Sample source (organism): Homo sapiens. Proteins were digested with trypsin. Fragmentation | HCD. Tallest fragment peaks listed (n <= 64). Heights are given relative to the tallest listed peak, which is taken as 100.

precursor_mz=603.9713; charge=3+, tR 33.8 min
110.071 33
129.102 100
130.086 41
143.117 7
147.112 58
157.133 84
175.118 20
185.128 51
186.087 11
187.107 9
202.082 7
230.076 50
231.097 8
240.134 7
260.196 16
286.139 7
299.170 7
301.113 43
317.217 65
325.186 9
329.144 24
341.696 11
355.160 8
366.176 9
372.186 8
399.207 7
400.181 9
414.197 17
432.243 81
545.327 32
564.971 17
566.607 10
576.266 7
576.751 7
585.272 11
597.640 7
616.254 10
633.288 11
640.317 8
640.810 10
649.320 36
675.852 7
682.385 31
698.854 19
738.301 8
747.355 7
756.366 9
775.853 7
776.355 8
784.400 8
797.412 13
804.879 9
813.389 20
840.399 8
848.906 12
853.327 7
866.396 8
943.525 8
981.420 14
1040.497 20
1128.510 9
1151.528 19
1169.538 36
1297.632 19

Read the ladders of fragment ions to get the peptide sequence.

The precursor ion (m/z 603.9713, charge 3+) has a neutral mass of 1808.892 Da.

y ions, from the C-terminus, starting at water plus a proton (19.018):
y1 147.112: +128.094 = K
y2 260.196: +113.084 = L/I
y3 317.217: +57.021 = G
y4 432.243: +115.026 = tentatively D
y5 545.327: +113.084 = L/I
y6 682.385: +137.058 = H
y7 797.412: +115.027 = D
y9 1040.497: +243.085 = maybe D + Q, or E + N, or G + W; order not shown
y10 1169.538: +129.041 = E
y11 1297.632: +128.094 = K
End of the y ladder to MH+: 512.27 = residues not identified by this step

Beginning at a proton (1.007), read the b ions from the N-terminus:
b2 185.128: +184.121 = maybe A + L/I; order not shown
b3 299.170: +114.042 = N
b4 414.197: +115.027 = D
b 1128.510: +714.313 = residues not identified by this step

Joining the ladders at b 414.197 and y 1297.632: 99.08 = V

So far the sequence reads [184.121]NDVKE[243.085]DHL[115.026]GLK, with masses in place of the unread parts. Leu and Ile weigh the same, so both are written L.

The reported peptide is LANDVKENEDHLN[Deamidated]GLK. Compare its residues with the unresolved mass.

Gap 184.121 -> LA (184.121)
Gap 243.085 -> NE (243.086)
Gap 115.026 -> N[Deamidated] (115.027)
Whole peptide: calculated 1808.890 Da, measured 1808.892.

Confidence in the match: 0.99
What each peak is:
147.112,y1
260.196,y2
317.217,y3
432.243,y4
545.327,y5
682.385,y6
341.696,y6^2
797.412,y7
399.207,y7^2
1040.497,y9
1169.538,y10
585.272,y10^2
1297.632,y11
649.320,y11^2
698.854,y12^2
756.366,y13^2
813.389,y14^2
848.906,y15^2
185.128,b2
299.170,b3
414.197,b4
1128.510,b10
633.288,b11^2
775.853,b14^2
129.102,y1-18
130.086,y1-17
1151.528,y10-18
576.266,y10-18^2
640.317,y11-18^2
640.810,y11-17^2
804.879,y14-17^2
840.399,y15-17^2
157.133,a2
186.087,int(AN)
202.082,int(ND-28)
230.076,int(ND)
286.139,int(LN[Deamidated]G)
301.113,int(AND)
329.144,int(NDV)
366.176,int(DHL)
372.186,int(KEN)
400.181,int(ANDV)
110.071,imm H
776.355,b14^2 iso1